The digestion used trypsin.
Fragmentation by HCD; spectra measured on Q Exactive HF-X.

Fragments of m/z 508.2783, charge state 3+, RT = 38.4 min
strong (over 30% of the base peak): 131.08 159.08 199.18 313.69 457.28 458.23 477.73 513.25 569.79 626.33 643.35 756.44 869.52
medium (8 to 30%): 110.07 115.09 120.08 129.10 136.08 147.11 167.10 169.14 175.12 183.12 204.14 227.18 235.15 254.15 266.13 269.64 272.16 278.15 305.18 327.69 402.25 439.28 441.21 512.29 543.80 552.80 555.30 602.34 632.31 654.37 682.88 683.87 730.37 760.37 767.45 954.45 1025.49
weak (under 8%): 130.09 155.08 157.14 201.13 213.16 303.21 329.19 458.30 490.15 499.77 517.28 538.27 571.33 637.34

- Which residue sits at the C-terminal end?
  Arginine (R)

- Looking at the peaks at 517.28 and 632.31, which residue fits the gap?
  The peaks are 115.03 apart, matching aspartate (D) with residue mass 115.03.

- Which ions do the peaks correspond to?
  * 110.07 = Imm-H
* 131.08 = a2
* 159.08 = b2
* 175.12 = y1
* 254.15 = b3-H2O
* 272.16 = b3
* 402.25 = y3
* 477.73 = y7^2
* 513.25 = y8^2
* 517.28 = y4
* 569.79 = y9^2
* 626.33 = y10^2
* 632.31 = y5
* 682.88 = y11^2
* 760.37 = y6
* 954.45 = y7
* 1025.49 = y8

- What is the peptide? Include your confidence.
  SALLIAH(cam)QDDINR
Reliability: 90%
Close rivals: n/a

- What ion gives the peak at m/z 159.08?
  The ion b2 gives the peak at m/z 159.08; it corresponds to the first 2 residues (SA), charge 1+.

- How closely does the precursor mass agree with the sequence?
  Computed m/z 508.2706, giving +15.2 ppm error.

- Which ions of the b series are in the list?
  b2 and b3.